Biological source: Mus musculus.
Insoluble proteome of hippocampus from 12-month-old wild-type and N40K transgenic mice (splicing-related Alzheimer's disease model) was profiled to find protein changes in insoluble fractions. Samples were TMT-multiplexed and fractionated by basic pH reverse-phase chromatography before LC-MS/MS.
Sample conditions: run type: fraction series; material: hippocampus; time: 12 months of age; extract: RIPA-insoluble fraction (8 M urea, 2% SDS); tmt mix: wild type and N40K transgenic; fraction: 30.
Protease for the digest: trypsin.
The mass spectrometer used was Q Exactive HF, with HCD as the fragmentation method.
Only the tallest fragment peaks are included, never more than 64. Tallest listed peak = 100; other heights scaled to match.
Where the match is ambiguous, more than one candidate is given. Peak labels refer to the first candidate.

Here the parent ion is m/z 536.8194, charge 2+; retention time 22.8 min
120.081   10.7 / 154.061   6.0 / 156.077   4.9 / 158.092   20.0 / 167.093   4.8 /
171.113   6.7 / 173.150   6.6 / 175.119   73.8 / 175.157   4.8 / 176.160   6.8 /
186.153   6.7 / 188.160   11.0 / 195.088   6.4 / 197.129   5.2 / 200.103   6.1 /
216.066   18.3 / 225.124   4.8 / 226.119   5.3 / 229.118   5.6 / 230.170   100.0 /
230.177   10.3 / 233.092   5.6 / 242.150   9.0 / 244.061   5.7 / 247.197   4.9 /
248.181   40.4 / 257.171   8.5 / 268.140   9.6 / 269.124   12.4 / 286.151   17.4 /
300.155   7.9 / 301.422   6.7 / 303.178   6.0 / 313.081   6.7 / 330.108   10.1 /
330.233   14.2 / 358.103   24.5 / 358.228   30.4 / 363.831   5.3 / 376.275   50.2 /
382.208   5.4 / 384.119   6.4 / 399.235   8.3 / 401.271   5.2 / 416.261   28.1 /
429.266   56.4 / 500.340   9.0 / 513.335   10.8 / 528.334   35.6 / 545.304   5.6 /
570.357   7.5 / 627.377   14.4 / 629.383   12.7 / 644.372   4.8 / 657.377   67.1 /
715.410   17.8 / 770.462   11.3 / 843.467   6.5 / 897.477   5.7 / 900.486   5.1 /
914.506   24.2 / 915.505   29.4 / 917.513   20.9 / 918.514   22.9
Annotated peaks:
ion	m/z
y(1)	175.119
y(2)	303.178
y(3)	416.261
y(4)	545.304
y(5)	644.372
y(6)	715.410
b(1)	358.228
b(2)	429.266
b(3)	528.334
b(4)	657.377
b(5)	770.462
y(1)-NH3	158.092
y(2)-NH3	286.151
y(3)-NH3	399.235
a(1)	330.233
a(2)	401.271
a(3)	500.340
a(4)	629.383
int(AV)	171.113
int(VE)	229.118
int(LQ)	242.150
int(AVE)	300.155
tag ion	230.170
Likeliest peptide: [TMT6plex]-QAVELQR, probability 0.99
Molecular formula: C43[13C]4H82N13[15N]O14
Calculated mass: 1071.6239 Da
Error: +0.3 ppm
Share of listed intensity explained: 54%
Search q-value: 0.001
Protein match: WD repeat-containing protein 26 (Wdr26, Q8C6G8)
Order not fixed by the main ion series: none